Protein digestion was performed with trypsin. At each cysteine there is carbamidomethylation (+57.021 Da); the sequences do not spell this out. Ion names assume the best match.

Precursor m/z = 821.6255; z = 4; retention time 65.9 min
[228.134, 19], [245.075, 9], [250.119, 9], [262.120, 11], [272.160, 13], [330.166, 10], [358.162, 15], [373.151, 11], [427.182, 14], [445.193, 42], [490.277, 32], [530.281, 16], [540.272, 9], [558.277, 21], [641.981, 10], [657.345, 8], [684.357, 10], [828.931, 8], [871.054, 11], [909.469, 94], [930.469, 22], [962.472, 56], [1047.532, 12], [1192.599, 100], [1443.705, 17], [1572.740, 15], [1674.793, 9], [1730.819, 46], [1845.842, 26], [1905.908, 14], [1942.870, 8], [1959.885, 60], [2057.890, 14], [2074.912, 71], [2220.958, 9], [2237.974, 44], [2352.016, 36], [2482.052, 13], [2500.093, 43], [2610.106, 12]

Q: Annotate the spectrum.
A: 228.134 [int(VQ)] | 245.075 [int(ED)] | 262.120 [int(FN)] | 330.166 [b3+] | 358.162 [int(LED)] | 427.182 [b4-H2O+] | 445.193 [b4+] | 490.277 [y4+] | 530.281 [a5+] | 558.277 [b5+] | 657.345 [b6+] | 684.357 [y6+] | 909.469 [y8+] | 1192.599 [y10+] | 1443.705 [y13+] | 1572.740 [y14+] | 1730.819 [y16+] | 1845.842 [y17+] | 1942.870 [y18-NH3+] | 1959.885 [y18+] | 2057.890 [y19-NH3+] | 2074.912 [y19+] | 2220.958 [y20-NH3+] | 2237.974 [y20+] | 2352.016 [y21+] | 2482.052 [y22-NH3+] | 2610.106 [y23-NH3+]

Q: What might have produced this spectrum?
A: SLEDIVQFNYDNDGTEGGHPWPQGHPAFR - near certain, 99%

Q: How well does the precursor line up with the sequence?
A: With a calculated m/z of 821.6262, the error comes to -0.8 ppm.

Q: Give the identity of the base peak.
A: m/z 1192.599 is due to y10+, that is, the last 10 residues (PWPQGHPAFR), charge 1+.